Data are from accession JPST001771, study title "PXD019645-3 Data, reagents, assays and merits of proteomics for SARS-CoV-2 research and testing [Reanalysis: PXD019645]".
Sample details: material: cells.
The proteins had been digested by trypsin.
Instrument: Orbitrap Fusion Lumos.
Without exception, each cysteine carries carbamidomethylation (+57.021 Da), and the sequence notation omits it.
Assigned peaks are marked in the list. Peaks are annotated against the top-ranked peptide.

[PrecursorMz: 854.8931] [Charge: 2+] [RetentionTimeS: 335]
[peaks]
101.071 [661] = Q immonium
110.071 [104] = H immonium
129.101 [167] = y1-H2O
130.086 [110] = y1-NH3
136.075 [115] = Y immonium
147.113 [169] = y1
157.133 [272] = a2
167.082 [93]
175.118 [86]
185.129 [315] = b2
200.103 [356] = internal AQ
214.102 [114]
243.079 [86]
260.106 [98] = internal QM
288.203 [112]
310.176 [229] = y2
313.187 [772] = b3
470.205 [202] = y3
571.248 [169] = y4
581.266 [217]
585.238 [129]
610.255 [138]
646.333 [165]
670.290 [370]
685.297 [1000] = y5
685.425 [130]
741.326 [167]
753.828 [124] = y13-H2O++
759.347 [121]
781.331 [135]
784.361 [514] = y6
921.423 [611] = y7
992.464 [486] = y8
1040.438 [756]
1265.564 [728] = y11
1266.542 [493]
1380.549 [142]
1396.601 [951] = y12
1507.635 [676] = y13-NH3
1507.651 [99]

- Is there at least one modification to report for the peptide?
  Modifications to report: none.

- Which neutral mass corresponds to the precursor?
  A neutral mass of 1707.772 Da follows from (m/z − 1.00728) × 2.

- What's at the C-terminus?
  K = lysine.

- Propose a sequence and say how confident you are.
  IAQMGSEAHVNTCYK
P(correct): 99%

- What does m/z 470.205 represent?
  That's y3 at m/z 470.205, in other words the last 3 residues (CYK), charge 1+.

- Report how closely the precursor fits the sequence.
  Theory gives m/z 854.8927; the error is then +0.5 ppm.

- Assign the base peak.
  It is y5 at m/z 685.297: the last 5 residues (NTCYK), charge 1+.